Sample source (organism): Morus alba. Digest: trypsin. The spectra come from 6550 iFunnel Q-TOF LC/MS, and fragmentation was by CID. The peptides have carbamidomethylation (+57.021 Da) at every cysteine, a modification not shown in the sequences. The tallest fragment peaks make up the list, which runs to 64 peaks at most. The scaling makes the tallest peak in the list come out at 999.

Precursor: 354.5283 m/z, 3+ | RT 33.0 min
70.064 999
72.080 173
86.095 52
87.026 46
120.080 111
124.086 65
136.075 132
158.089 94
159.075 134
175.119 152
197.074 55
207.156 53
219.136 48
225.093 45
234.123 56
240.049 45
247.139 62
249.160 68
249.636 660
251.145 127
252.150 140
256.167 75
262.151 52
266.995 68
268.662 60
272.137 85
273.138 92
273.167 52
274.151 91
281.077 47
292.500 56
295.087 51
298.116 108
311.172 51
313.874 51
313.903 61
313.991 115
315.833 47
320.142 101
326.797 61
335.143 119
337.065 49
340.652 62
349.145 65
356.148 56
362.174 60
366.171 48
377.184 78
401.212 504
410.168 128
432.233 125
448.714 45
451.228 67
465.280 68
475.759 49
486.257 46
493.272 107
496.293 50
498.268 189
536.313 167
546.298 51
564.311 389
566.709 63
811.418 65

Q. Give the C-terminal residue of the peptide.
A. R (arginine).

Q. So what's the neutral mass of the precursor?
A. 1060.563 Da. Working: subtract the proton mass 1.00728 from the m/z, then multiply by 3.

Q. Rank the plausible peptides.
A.
1. LHLEAPPER, 99%

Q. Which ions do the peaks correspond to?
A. [(70.064, "imm(P)"), (86.095, "imm(L/I)"), (158.089, "y1-NH3"), (175.119, "y1"), (247.139, "b4 2+"), (249.636, "y4 2+"), (251.145, "b2"), (401.212, "y3"), (451.228, "int. HLEA"), (465.280, "a4"), (493.272, "b4"), (498.268, "y4"), (536.313, "a5"), (546.298, "b5-H2O"), (564.311, "b5"), (811.418, "y7")]

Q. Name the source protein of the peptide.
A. Small ribosomal subunit protein uS5 (L484_005567, W9QVZ3, Morus notabilis), residues 263 to 271.

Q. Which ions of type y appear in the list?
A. y1, y3, y4 and y7.

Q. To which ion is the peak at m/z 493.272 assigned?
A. Peak m/z 493.272 -> b4: the first 4 residues (LHLE), charge 1+.